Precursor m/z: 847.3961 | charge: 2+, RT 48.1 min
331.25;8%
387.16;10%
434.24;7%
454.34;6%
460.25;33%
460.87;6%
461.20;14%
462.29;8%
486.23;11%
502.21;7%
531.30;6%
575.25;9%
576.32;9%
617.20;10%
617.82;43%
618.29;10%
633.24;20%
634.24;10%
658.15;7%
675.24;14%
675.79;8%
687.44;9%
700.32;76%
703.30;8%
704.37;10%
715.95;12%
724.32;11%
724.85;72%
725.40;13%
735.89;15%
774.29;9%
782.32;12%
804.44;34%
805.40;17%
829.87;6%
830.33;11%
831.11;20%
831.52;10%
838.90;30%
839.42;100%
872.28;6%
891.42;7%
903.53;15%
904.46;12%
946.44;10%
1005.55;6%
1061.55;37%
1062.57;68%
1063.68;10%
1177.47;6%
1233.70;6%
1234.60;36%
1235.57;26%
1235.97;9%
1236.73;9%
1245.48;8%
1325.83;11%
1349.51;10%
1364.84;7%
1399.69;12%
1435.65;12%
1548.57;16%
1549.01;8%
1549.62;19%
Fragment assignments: 724.85 y14(2+); 1061.55 y10; 1234.60 b12; 804.44 y7; 460.25 y4; 1235.57 b12 13C; 633.24 b6; 805.40 y7 13C; 903.53 y8; 461.20 b4; 634.24 b6 13C; 575.25 y5; 331.25 y3; 703.30 y6; 872.28 b9-H2O; 1233.70 y12; 531.30 y10(2+)
Peptide call: MDVDGDGTVTKDEAIK 99%
Elemental formula: C69H116N18O29S
Error: -5.9 ppm
Bond coverage: 9 of 15
Protein: EF-hand domain-containing protein (AB1Y20_017600, A0AB34JNV8)

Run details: The biological material was derived from Prymnesium parvum. Recorded for this sample: strain: 12B1; material: lyophilized cell pellet; extract: tryptic peptides (urea/SDS lysate). Digestion enzyme: trypsin. Acquisition details: instrument Orbitrap Fusion, fragmentation CID. Fragments were measured at unit resolution, so match them within 0.5 m/z.